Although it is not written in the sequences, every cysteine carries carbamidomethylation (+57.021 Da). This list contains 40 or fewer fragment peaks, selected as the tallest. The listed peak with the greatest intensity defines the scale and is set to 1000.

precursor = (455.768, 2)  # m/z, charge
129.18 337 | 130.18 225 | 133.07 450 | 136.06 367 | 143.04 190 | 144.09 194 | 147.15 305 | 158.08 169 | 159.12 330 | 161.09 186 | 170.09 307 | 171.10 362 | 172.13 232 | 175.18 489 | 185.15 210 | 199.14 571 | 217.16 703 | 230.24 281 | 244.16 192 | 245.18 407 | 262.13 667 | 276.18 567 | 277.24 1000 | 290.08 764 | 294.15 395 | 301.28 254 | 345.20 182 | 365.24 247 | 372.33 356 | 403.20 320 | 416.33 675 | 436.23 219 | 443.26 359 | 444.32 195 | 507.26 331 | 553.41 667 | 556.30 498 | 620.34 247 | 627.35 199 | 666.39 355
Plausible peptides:
  MLLHAVAR, secure
Formula: C40H71N13O9S
Monoisotopic mass: 909.5218 Da
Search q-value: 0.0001
Protein match: Acyl-CoA dehydrogenase (MSMEG_4118, A0QZR2)
Location: 318-325
Protein's organism: Mycolicibacterium smegmatis
Precursor neutral mass: 909.521 Da
Ions assigned:
277.24 y5^2
217.16 a2
416.33 y4
553.41 y5
175.18 y1
245.18 b2
666.39 y6
345.20 y3
158.08 y1-17

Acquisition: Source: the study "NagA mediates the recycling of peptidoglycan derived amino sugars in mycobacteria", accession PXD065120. Sample from Mycolicibacterium smegmatis. Experimental condition: material: whole cells; medium: Middlebrook 7H9; time: mid-exponential phase (OD600 0.8); genotype: wild type. Protein digestion was performed with trypsin. Measurements were performed with Orbitrap Fusion as the instrument. MS2 resolution: low (0.5 m/z tolerance).